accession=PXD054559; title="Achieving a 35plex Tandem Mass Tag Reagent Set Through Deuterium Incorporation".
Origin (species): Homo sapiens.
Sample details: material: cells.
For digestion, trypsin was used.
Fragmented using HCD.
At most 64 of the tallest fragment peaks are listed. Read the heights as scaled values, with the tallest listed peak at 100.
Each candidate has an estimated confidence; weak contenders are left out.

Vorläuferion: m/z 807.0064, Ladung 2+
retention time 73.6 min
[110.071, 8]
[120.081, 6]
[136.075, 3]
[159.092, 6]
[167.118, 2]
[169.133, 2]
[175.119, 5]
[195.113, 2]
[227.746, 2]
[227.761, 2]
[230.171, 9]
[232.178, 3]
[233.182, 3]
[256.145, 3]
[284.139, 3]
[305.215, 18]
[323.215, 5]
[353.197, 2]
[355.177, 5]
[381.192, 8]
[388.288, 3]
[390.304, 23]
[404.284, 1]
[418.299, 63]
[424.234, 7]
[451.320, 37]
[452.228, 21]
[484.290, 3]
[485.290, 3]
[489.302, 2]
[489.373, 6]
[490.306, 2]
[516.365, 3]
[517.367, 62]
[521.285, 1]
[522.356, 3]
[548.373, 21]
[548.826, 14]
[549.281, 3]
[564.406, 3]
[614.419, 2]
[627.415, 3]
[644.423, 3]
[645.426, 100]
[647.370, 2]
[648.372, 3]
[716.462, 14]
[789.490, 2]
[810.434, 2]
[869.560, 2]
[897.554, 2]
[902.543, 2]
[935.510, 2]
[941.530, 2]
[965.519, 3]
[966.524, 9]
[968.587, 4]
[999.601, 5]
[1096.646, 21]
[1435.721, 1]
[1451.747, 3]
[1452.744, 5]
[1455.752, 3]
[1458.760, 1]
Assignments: 159.092 = immonium W, 167.118 = internal PP-CO, 195.113 = internal PP, 256.145 = internal PW-CO, 284.139 = internal PW, 305.215 = cleaved tag, 355.177 = internal PWA, 381.192 = internal PPW, 390.304 = a1, 418.299 = b1, 451.320 = y1, 452.228 = internal PPWA, 489.373 = a2, 517.367 = b2, 548.373 = y2, 548.826 = y7^2, 549.281 = internal PPWAP, 614.419 = b3, 627.415 = y3-H2O, 645.426 = y3, 716.462 = y4, 869.560 = a5, 897.554 = b5, 902.543 = y5, 968.587 = b6, 999.601 = y6, 1096.646 = y7
Peptide call: (tmtpro)-IVPPWAPPK(tmtpro), 99%
Modifications: a TMTpro tag on the N-terminus and a TMTpro tag on K9 | Intensity explained: 79% | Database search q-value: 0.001 | Organism: Homo sapiens | Order not fixed by the main ion series: none